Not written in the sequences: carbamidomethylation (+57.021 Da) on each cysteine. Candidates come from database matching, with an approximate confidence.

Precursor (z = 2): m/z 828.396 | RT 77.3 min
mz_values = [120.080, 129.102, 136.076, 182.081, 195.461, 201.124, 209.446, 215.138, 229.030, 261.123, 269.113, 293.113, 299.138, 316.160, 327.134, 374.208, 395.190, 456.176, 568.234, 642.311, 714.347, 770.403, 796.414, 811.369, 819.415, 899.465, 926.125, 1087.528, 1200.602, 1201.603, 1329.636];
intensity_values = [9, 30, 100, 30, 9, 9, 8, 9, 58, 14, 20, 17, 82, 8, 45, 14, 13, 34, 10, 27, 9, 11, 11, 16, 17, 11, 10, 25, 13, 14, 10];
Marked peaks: {"136.076": "immonium Y", "182.081": "y1", "201.124": "IS internal", "261.123": "PY internal", "269.113": "y2", "293.113": "YE internal", "299.138": "a2", "327.134": "b2", "374.208": "PYL internal", "456.176": "b3", "642.311": "y5", "770.403": "y6", "1087.528": "y9", "1200.602": "y10", "1201.603": "y10 13C", "1329.636": "y11"}
Interpretation: YYEISTEKPYLSY, very strong, 99%
Modifications: none
Theoretical neutral mass: 1654.7767 Da
Bond coverage: 7 of 12
Protein's organism: Homo sapiens

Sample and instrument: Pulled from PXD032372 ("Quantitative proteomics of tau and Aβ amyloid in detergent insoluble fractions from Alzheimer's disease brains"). Taxon: Homo sapiens. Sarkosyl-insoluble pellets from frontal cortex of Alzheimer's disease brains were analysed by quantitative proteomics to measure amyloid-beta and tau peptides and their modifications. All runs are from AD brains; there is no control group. Recorded for this sample: material: frontal cortex; clinical group: Alzheimer's disease. Proteolysis: trypsin. Measured on Orbitrap Eclipse (HCD).